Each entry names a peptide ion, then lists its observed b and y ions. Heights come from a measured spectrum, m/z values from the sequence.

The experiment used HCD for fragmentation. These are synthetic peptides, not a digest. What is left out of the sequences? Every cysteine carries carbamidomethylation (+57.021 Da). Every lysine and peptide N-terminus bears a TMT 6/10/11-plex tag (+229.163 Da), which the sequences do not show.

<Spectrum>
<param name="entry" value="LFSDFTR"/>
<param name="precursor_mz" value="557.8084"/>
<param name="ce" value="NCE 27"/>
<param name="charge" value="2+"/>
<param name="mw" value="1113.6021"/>
<mz_values>175.1190 276.1666 343.2543 423.2350 490.3227 577.3547 625.2940 692.3817 772.3624 839.4501 940.4977</mz_values>
<intensity_values>0.35 0.03 0.20 1.00 0.06 0.04 0.04 0.84 0.13 0.12 0.11</intensity_values>
<annotation>"y1" "y2" "b1" "y3" "b2" "b3" "y5" "b4" "y6" "b5" "b6"</annotation>
</Spectrum>

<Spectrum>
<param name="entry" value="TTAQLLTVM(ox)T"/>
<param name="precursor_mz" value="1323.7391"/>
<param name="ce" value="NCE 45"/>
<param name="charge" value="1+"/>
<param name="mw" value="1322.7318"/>
<mz_values>267.1009 331.2179 432.2656 503.3027 631.3613 744.4453 857.5294</mz_values>
<intensity_values>0.02 0.65 0.80 0.84 1.00 0.21 0.04</intensity_values>
<annotation>"y2" "b1" "b2" "b3" "b4" "b5" "b6"</annotation>
</Spectrum>

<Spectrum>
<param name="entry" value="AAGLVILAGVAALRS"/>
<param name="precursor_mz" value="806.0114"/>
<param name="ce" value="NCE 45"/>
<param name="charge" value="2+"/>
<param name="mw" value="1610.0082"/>
<mz_values>262.1510 301.2073 372.2444 375.2350 429.2659 446.2722 517.3093 542.3500 641.4184 673.3992 744.4363 753.4901 754.5024 857.5203 867.5865 970.6044 995.6451 1069.6729 1239.7783 1310.8154</mz_values>
<intensity_values>0.06 0.69 0.29 0.06 0.66 0.06 0.06 0.77 1.00 0.09 0.10 0.05 0.61 0.08 0.14 0.07 0.10 0.06 0.06 0.09</intensity_values>
<annotation>"y2" "b1" "b2" "y3" "b3" "y4" "y5" "b4" "b5" "y7" "y8" "b14++" "b6" "y9" "b7" "y10" "b9" "y11" "y13" "y14"</annotation>
</Spectrum>

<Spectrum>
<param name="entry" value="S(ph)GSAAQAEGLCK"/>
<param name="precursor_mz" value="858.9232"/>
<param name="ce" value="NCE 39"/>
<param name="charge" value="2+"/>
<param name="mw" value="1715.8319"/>
<mz_values>376.2757 397.1686 454.1900 536.3064 541.2220 612.2592 649.3904 683.2963 706.4119 811.3549 835.4545 882.3920 906.4916 1034.5502 1105.5873 1176.6244 1263.6565 1320.6779</mz_values>
<intensity_values>0.90 0.32 0.03 1.00 0.10 0.13 0.22 0.09 0.88 0.08 0.35 0.03 0.46 0.11 0.17 0.07 0.04 0.06</intensity_values>
<annotation>"y1" "b1" "b2" "y2" "b3" "b4" "y3" "b5" "y4" "b6" "y5" "b7" "y6" "y7" "y8" "y9" "y10" "y11"</annotation>
</Spectrum>

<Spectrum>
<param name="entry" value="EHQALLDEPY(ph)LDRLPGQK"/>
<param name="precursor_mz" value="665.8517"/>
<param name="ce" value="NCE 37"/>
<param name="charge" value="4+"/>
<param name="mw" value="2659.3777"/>
<mz_values>248.6395 312.6688 329.7079 348.1873 359.2128 376.2757 404.7294 461.2714 464.3005 496.2717 499.2672 504.3343 518.7849 521.8140 561.3558 578.3560 583.3062 624.3303 658.4086 695.3674 699.8708 748.3972 771.4926 808.4515 812.9185 870.4320 921.5355 926.9740 983.5161 1036.5625 1165.6051</mz_values>
<intensity_values>0.03 0.72 0.04 1.00 0.06 0.18 0.24 0.01 0.14 0.30 0.41 0.03 0.13 0.06 0.05 0.06 0.01 0.11 0.19 0.16 0.11 0.51 0.03 0.11 0.05 0.22 0.01 0.11 0.04 0.05 0.02</intensity_values>
<annotation>"b2++" "b3++" "y4++" "b4++" "b1" "y1" "b5++" "b6++" "y6++" "b2" "y10+++" "y2" "b7++" "y7++" "y3" "y8++" "b8++" "b3" "y4" "b4" "y9++" "y10++" "y5" "b5" "y11++" "y12++" "b6" "y13++" "y14++" "b7" "b8"</annotation>
</Spectrum>

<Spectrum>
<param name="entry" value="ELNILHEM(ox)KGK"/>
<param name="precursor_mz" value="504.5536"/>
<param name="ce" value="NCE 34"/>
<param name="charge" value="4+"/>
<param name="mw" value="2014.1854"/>
<mz_values>359.2128 376.2757 395.7812 401.9022 433.2972 439.5969 469.2989 472.2969 475.2870 533.8202 539.8083 553.0005 586.3398 602.3496 658.8917 699.4238 812.5079</mz_values>
<intensity_values>0.08 0.06 0.17 0.38 0.08 0.04 0.19 0.10 0.17 0.46 0.10 0.02 1.00 0.65 0.10 0.75 0.40</intensity_values>
<annotation>"b1" "y1" "y3++" "y6+++" "y2" "y7+++" "y4++" "b2" "b6++" "y5++" "b7++" "y10+++" "b3" "y6++" "y7++" "b4" "b5"</annotation>
</Spectrum>

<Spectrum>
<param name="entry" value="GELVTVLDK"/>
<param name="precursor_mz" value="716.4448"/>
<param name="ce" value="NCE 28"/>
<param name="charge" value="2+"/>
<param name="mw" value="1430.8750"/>
<mz_values>376.2757 416.2343 491.3027 529.3184 604.3867 628.3867 729.4344 804.5028 828.5028 903.5712 941.5869 1016.6553 1056.6139</mz_values>
<intensity_values>1.00 0.20 0.16 0.18 0.17 0.32 0.14 0.33 0.20 0.16 0.13 0.13 0.55</intensity_values>
<annotation>"y1" "b2" "y2" "b3" "y3" "b4" "b5" "y5" "b6" "y6" "b7" "y7" "b8"</annotation>
</Spectrum>

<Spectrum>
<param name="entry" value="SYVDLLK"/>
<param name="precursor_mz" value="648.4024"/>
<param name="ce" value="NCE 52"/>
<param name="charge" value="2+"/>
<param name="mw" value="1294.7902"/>
<mz_values>317.2022 376.2757 480.2656 489.3598 579.3340 602.4438 694.3609 717.4708 807.4450</mz_values>
<intensity_values>1.00 0.37 0.45 0.15 0.13 0.08 0.74 0.02 0.03</intensity_values>
<annotation>"b1" "y1" "b2" "y2" "b3" "y3" "b4" "y4" "b5"</annotation>
</Spectrum>

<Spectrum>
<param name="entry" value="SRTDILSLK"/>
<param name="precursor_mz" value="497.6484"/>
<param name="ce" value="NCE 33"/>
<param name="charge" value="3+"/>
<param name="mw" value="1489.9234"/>
<mz_values>237.1553 245.1835 345.1926 376.2757 401.7346 458.2767 489.3598 501.7927 558.3347 576.3918 689.4759 802.5599 917.5869</mz_values>
<intensity_values>0.01 0.02 1.00 0.27 0.09 0.07 0.18 0.09 0.05 0.32 0.11 0.22 0.02</intensity_values>
<annotation>"b2++" "y2++" "b4++" "y1" "b5++" "b6++" "y2" "b7++" "b8++" "y3" "y4" "y5" "y6"</annotation>
</Spectrum>

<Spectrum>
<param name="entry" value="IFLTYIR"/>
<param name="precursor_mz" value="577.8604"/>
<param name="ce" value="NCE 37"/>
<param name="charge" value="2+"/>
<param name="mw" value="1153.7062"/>
<mz_values>175.1190 288.2030 333.2027 343.2543 451.2664 490.3227 552.3140 603.4067 665.3981 704.4544 812.4665 867.5178 980.6018</mz_values>
<intensity_values>1.00 0.06 0.01 0.38 0.03 0.17 0.05 0.14 0.05 0.27 0.19 0.14 0.05</intensity_values>
<annotation>"y1" "y2" "y5++" "b1" "y3" "b2" "y4" "b3" "y5" "b4" "y6" "b5" "b6"</annotation>
</Spectrum>

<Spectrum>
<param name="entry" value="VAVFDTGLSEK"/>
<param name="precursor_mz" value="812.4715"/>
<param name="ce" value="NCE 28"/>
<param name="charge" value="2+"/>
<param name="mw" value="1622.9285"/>
<mz_values>329.2386 376.2757 400.2757 499.3441 505.3183 592.3503 646.4125 761.4395 762.4559 862.4872 863.5035 919.5087 978.5305 1032.5928 1125.5989 1224.6674 1295.7045</mz_values>
<intensity_values>0.61 0.24 0.45 0.60 0.08 0.23 0.19 0.94 0.31 0.16 1.00 0.11 0.21 0.16 0.40 0.15 0.32</intensity_values>
<annotation>"b1" "y1" "b2" "b3" "y2" "y3" "b4" "b5" "y5" "b6" "y6" "b7" "y7" "b8" "y8" "y9" "y10"</annotation>
</Spectrum>

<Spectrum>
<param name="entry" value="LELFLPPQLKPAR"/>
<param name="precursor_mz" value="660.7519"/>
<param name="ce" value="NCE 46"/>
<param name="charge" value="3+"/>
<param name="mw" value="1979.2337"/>
<mz_values>175.1190 343.2088 343.2543 472.2969 519.8347 568.3611 585.3809 700.4667 732.4493 813.5508 845.5334 941.6094 1038.6621 1135.7148 1248.7990 1395.8674 1508.9514</mz_values>
<intensity_values>0.14 0.15 0.19 0.89 0.18 0.20 1.00 0.05 0.76 0.07 0.23 0.06 0.40 0.51 0.05 0.03 0.02</intensity_values>
<annotation>"y1" "y3" "b1" "b2" "y7++" "y8++" "b3" "y4" "b4" "y5" "b5" "y6" "y7" "y8" "y9" "y10" "y11"</annotation>
</Spectrum>

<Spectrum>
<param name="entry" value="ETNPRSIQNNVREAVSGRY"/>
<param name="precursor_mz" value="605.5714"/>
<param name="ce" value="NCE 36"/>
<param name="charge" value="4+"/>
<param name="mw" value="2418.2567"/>
<mz_values>182.0812 359.2128 414.2323 460.2605 482.2358 514.2903 546.9673 574.3034 578.3196 581.3042 589.9815 613.6605 615.9941 632.8233 635.3411 646.6833 652.3413 675.6940 687.6910 692.3625 694.7012 696.8525 753.3946 781.3839 796.9106</mz_values>
<intensity_values>0.33 0.33 0.33 0.33 0.33 0.33 0.33 1.00 0.67 0.33 0.17 0.33 0.17 0.17 0.67 0.17 0.33 0.17 0.33 0.83 0.33 0.50 0.33 0.33 0.67</intensity_values>
<annotation>"y1" "b1" "b5++" "b2" "y4" "b7++" "b12+++" "b3" "b8++" "y5" "b13+++" "b14+++" "y16+++" "y11++" "b9++" "b15+++" "y6" "b16+++" "y18+++" "b10++" "b17+++" "y12++" "y13++" "y7" "y14++"</annotation>
</Spectrum>

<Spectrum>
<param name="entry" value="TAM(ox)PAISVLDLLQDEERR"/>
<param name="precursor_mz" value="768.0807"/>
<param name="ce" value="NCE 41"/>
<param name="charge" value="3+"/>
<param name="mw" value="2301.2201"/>
<mz_values>175.1190 230.6350 295.1562 331.2201 402.2550 416.6990 460.2627 473.2411 529.7831 549.2904 587.2966 589.3052 643.8386 693.3728 717.3802 736.8888 830.4644 832.3907 877.4758 917.4964 945.4749 1058.5588 1173.5858 1244.6758</mz_values>
<intensity_values>1.00 0.11 0.49 0.51 0.49 0.05 0.10 0.15 0.81 0.73 0.08 0.21 0.11 0.06 0.20 0.07 0.08 0.08 0.25 0.07 0.09 0.12 0.07 0.05</intensity_values>
<annotation>"y1" "y3++" "y4++" "y2" "b2" "y6++" "y3" "y7++" "y8++" "b3" "y9++" "y4" "y10++" "y11++" "b5" "y12++" "b6" "y6" "y15++" "b7" "y7" "y8" "y9" "b10"</annotation>
</Spectrum>